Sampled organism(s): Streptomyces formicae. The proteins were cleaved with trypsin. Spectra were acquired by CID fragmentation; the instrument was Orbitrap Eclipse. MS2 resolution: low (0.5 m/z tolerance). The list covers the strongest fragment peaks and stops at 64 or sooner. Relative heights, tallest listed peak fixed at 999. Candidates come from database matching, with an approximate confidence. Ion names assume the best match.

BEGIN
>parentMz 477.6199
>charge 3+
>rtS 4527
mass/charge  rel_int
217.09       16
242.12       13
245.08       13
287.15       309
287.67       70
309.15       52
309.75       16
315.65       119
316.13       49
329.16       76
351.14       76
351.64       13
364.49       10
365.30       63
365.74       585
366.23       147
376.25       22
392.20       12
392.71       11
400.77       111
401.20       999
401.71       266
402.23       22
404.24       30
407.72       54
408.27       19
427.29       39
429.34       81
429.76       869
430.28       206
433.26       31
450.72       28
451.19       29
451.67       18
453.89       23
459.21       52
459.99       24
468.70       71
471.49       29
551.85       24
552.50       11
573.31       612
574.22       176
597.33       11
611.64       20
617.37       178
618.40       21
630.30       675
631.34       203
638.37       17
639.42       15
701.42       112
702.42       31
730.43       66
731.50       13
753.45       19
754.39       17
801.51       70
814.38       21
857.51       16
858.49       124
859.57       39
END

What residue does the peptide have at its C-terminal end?
Arginine, symbol R.

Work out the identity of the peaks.
329.16 y3 +PGR, 573.31 y5 +PF, 287.15 y5++, 630.30 y6 +G, 315.65 y6++, 701.42 y7 +A, 351.14 y7++, 814.38 y8 +L, 407.72 y8++, 376.25 b1 +[TMTpro]-A, 617.37 b3 +LQ, 730.43 b4 +L, 365.74 b4++, 801.51 b5 +A, 401.20 b5++, 858.49 b6 +G, 429.76 b6++, 551.85 b8++ +PF, 459.21 y4-NH3, 574.22 y5 isotope, 618.40 b3 isotope, 631.34 y6 isotope, 731.50 b4 isotope, 859.57 b6 isotope

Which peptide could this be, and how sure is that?
[TMTpro]-ALQLAGPFPGR (99%)